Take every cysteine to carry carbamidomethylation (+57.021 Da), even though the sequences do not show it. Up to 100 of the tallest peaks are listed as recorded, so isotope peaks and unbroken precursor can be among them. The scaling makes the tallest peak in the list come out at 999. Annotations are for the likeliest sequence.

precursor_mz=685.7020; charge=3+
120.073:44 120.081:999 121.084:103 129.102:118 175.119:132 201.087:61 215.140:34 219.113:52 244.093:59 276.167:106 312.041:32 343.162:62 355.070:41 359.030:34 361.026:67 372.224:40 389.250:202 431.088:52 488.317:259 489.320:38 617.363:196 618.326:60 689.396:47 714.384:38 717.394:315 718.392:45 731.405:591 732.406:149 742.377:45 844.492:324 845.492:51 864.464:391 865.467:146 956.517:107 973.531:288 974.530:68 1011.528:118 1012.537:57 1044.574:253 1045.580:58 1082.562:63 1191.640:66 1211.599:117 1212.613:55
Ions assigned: y1 +R at 175.119; y3 +LT at 389.250; y4 +V at 488.317; y5 +E at 617.363; y6 +N at 731.405; y7 +L at 844.492; y8 +E at 973.531; y9 +A at 1044.574; y10 +F at 1191.640; b2 +KF at 276.167; b6 at 618.326; b7 +V at 717.394; b8 +F at 864.464; b9 +F at 1011.528; b10 +A at 1082.562; b11 +E at 1211.599; y3-NH3 at 372.224; y6-NH3 at 714.384; y8-NH3 at 956.517; a7 at 689.396; AE internal at 201.087; LT internal at 215.140; FA internal at 219.113; NE internal at 244.093; NEV internal at 343.162; imm(F) at 120.081; imm(F) iso1 at 121.084; y4 iso1 at 489.320; b7 iso1 at 718.392; y6 iso1 at 732.406; y7 iso1 at 845.492; b8 iso1 at 865.467; y8 iso1 at 974.530; b9 iso1 at 1012.537; y9 iso1 at 1045.580; b11 iso1 at 1212.613
Interpretation: KFVADGVFFAELNEVLTR 99%
Mods: none
Share of listed intensity explained: 93%
Precursor neutral mass: 2054.084 Da

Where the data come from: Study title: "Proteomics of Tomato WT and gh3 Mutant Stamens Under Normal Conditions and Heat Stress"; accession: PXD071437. The biological material was derived from Solanum lycopersicum. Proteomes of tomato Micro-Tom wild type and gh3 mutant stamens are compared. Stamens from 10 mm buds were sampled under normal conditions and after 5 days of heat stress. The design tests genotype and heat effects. Protease for the digest: trypsin. Analysis was carried out on Q Exactive.